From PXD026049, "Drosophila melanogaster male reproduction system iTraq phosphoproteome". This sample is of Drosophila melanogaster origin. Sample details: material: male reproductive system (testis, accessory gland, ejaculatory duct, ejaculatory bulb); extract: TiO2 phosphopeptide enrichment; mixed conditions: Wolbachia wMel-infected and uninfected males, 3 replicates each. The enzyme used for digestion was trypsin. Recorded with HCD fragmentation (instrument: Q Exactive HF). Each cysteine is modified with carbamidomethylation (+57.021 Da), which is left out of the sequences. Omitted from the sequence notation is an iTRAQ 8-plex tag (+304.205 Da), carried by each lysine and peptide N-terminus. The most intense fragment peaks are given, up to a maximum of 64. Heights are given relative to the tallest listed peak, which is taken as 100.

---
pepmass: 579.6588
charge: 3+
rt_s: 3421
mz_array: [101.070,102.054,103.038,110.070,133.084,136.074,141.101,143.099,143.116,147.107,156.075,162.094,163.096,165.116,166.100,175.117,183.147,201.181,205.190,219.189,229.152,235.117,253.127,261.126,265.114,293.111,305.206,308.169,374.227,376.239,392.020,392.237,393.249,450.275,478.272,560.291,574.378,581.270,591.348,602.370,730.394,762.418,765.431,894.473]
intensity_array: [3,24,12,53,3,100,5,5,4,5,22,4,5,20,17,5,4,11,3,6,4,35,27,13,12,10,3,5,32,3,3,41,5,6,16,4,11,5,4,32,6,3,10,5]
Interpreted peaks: y1 +H 156.075, y2 +P 253.127, y5 +GLH 560.291, y7 +GL 730.394, b1 +S 392.237, b3 +PI 602.370, b4 +Y 765.431, b5 +E 894.473, y2-H2O 235.117, a3 574.378, internal YE-CO 265.114, internal YE 293.111, internal GLH 308.169, immonium E 102.054, immonium H 110.070, immonium Y 136.074, intact tag 305.206
Candidate sequences:
- SPIYELGLGLHPH [very high, 99%]
PTMs: only the fixed ones
Chemical formula: C74[13C]7H125N20[15N]O21
Precursor error: -1.1 ppm
Explained intensity: 66%
From protein: Heat shock protein 26 (Hsp26, P02517)
Protein positions: 18-30
Organism: Drosophila melanogaster
Measured neutral mass: 1735.955 Da